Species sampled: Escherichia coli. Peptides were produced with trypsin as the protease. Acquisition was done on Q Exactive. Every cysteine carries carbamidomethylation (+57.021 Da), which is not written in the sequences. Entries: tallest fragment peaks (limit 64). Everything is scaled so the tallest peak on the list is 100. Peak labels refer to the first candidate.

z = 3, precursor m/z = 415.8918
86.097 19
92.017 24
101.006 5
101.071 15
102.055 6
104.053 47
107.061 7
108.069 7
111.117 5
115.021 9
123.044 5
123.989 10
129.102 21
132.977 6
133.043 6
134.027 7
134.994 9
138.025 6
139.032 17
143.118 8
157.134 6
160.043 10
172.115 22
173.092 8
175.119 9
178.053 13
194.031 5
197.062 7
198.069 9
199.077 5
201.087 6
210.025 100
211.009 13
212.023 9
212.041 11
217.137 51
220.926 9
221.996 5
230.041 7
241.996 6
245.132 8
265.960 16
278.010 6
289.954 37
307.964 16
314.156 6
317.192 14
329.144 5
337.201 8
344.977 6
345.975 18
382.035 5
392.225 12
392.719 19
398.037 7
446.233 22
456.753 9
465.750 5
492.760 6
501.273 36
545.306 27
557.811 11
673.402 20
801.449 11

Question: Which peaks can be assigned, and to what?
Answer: 175.119 (y1 +R) | 317.192 (y3 +AA) | 446.233 (y4 +E) | 545.306 (y5 +V) | 673.402 (y6 +K) | 337.201 (y6^2) | 801.449 (y7 +Q) | 465.750 (y8^2 +E) | 501.273 (y9^2 +A) | 557.811 (y10^2 +L) | 245.132 (b2 +ML) | 392.225 (y7-H2O^2) | 392.719 (y7-NH3^2) | 456.753 (y8-H2O^2) | 492.760 (y9-NH3^2) | 217.137 (a2) | 329.144 (AEQ internal) | 86.097 (immonium L/I) | 101.071 (immonium Q) | 102.055 (immonium E) | 104.053 (immonium M)

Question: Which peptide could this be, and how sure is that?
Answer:
  MLAEQKVEAAR (99%)

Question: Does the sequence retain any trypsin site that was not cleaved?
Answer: 1, after K6.

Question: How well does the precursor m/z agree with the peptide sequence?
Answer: m/z (calc) = 415.8922; error = -0.9 ppm.

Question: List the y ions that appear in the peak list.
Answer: y1, y3, y4, y5, y6, y7, y8, y9 and y10.

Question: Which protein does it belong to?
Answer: Chaperone protein HscA (hscA, P0A6Z2), residues 528 to 538.